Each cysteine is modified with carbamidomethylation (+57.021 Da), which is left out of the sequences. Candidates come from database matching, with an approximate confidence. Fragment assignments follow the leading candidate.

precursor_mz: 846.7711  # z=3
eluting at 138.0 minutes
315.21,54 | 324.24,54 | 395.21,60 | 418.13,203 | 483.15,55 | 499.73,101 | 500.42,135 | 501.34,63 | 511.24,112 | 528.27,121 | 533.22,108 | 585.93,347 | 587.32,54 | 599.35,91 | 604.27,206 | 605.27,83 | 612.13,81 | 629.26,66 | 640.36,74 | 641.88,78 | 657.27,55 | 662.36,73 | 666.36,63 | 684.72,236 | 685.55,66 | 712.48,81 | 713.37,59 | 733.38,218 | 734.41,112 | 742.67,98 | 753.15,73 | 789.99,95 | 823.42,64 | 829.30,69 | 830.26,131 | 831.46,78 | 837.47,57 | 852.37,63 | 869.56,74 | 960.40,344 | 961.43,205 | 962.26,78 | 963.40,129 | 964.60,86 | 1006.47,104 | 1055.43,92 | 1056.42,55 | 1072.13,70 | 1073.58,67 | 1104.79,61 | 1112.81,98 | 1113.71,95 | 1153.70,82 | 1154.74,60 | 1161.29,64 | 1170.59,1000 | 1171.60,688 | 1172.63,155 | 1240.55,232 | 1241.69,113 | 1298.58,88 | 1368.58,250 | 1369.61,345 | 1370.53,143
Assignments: 315.21 -> b3 | 418.13 -> y4 | 511.24 -> b5-17 | 528.27 -> b5 | 533.22 -> y5 | 585.93 -> y11(2+) | 587.32 -> y6-17 | 604.27 -> y6 | 605.27 -> y6 iso1 | 629.26 -> a6 | 657.27 -> b6 | 684.72 -> b12(2+) | 733.38 -> y7 or b13(2+) | 789.99 -> b14(2+) | 829.30 -> y8-18 | 830.26 -> y8-17 | 837.47 -> b15-18(2+) | 852.37 -> b8-17 | 960.40 -> y9 | 961.43 -> y9 iso1 | 1006.47 -> b9 | 1055.43 -> y19(2+) or y10-18 | 1073.58 -> y10 | 1112.81 -> y20(2+) | 1161.29 -> b21(2+) | 1170.59 -> y11 | 1171.60 -> y11 iso1 | 1240.55 -> b11 | 1241.69 -> b11 iso1 | 1298.58 -> y12 | 1368.58 -> b12 | 1369.61 -> y13 | 1370.53 -> y13 iso1
Suggested sequence: ANENVELVHYAQPLLNEADSLAK 0.99
Modifications: none | Chemical formula: C111H176N30O38 | Theoretical neutral mass: 2537.2762 Da | Intensity explained: 71% | Bond coverage: 13 of 22 | From protein: Fe(2+) transporter FeoB (feoB, Q8XED4) | Position in protein: 168-190 | Organism: Escherichia coli | Order not fixed by the main ion series: A1-E3, N4-V5, L7-H9, L15-E17, S20-L21, A22-K23

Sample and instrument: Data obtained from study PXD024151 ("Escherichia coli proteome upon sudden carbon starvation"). Derived from Escherichia coli. Sample conditions: material: cells. Proteins were cut into peptides with trypsin. Spectra were acquired by CID fragmentation; the instrument was LTQ Orbitrap Elite. Fragments were measured at unit resolution, so match them within 0.5 m/z.